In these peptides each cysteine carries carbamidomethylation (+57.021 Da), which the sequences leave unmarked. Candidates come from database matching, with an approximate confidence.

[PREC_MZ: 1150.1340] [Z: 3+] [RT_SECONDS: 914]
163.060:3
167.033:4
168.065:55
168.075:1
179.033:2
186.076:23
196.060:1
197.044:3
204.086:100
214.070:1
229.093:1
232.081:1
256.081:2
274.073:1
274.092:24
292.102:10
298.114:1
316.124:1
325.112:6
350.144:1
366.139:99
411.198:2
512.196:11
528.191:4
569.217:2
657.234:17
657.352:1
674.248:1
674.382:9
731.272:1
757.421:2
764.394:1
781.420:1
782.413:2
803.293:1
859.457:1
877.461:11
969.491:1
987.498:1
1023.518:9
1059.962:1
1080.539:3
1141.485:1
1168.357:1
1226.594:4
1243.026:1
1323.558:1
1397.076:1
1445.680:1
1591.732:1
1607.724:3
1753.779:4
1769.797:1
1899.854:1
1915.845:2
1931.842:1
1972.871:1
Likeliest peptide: unassigned
Neutral mass: 3447.380 Da

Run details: Enzyme: trypsin. The peptide ions were fragmented by HCD.